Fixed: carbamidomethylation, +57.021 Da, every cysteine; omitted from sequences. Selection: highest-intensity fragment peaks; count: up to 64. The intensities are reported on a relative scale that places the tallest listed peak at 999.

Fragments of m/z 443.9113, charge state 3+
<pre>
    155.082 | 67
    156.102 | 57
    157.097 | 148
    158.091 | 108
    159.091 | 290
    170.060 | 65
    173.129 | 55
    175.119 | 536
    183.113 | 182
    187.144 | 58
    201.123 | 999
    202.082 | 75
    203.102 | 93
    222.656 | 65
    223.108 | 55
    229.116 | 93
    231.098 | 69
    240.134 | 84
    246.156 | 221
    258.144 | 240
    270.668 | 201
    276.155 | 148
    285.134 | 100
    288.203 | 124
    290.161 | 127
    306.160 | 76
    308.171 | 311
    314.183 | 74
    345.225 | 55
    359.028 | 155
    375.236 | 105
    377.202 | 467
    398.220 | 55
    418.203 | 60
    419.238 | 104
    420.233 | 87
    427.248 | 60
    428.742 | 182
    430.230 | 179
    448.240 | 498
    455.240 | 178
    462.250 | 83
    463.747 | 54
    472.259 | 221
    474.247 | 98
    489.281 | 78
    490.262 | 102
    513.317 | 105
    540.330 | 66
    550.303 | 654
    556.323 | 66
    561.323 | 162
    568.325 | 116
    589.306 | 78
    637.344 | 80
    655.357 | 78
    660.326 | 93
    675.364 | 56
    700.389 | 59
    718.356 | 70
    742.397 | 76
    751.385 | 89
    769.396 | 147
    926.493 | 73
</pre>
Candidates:
#1 GLHFLSNLATEK - 0.99
Modified residues: none
Formula: C60H96N16O18
Calculated monoisotopic mass: 1328.7089 Da
Intensity explained: 31%
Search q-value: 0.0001
Protein: Cysteine desulfurase (sufS, Q5LRV9)
Species: Ruegeria pomeroyi
Neutral mass: 1328.712 Da
Order not shown by the fragments: G1-H3, E11-K12
Explained peaks: 258.144 y2-H2O, 276.155 y2, 290.161 b3-H2O, 308.171 b3, 377.202 y3, 398.220 LHF internal, 430.230 y4-H2O, 448.240 y4, 455.240 b4, 540.330 a5, 561.323 y5, 568.325 b5, 637.344 b6-H2O, 655.357 b6, 675.364 y6, 751.385 b7-H2O, 769.396 b7

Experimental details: Species listed for the study: Alteromonas macleodii and Ruegeria pomeroyi DSS-3. Sample conditions: strain: DSS-3; material: cells; medium: acetate. The digest was prepared with trypsin. MS/MS acquired on Orbitrap Fusion.